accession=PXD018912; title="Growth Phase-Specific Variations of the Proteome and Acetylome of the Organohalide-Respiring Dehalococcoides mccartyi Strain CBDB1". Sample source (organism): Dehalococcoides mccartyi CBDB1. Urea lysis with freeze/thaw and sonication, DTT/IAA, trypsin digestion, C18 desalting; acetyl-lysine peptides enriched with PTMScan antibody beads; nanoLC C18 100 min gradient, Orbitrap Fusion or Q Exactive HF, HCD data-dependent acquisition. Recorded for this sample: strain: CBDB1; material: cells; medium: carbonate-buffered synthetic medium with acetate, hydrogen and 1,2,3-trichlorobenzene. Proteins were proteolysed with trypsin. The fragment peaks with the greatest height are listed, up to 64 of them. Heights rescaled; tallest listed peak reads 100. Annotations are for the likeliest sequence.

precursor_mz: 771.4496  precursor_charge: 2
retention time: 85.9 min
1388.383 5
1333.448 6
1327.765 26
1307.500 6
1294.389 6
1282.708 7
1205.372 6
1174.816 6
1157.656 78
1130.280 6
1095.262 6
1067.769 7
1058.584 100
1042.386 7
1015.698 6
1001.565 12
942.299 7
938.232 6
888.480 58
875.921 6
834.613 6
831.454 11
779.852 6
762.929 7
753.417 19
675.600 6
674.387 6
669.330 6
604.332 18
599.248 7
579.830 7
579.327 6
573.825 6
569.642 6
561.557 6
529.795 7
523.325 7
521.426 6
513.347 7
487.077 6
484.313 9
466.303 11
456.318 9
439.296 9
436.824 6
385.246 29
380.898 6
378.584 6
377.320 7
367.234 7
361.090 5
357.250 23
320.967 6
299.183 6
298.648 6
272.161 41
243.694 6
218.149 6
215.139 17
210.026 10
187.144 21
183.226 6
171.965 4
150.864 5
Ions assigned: [(218.15, "y2"), (604.33, "y6"), (831.45, "y8"), (888.48, "y9"), (1001.57, "y10"), (1058.58, "y11"), (529.80, "y11 2+"), (1157.66, "y12"), (579.33, "y12 2+"), (1327.77, "y14"), (215.14, "b2"), (272.16, "b3"), (385.25, "b4"), (484.31, "b5"), (367.23, "b4-H2O"), (466.30, "b5-H2O"), (523.33, "b6-H2O"), (187.14, "a2"), (357.25, "a4"), (456.32, "a5"), (762.93, "parent-NH3 2+"), (579.83, "y12 2+ isotope")]
Potential peptides:
1. TLGIVGLGNIGSEIAK 99%
Chemical formula: C68H120N18O22
Calculated mass: 1540.8825 Da
Precursor error: +1.4 ppm
Cleavages seen: 9 of 15
Protein: D-3-phosphoglycerate dehydrogenase (serA, A0A916KM34)
Protein's organism: Dehalococcoides mccartyi
Order taken from the database: T1-L2, N9-I10, G11-I14, A15-K16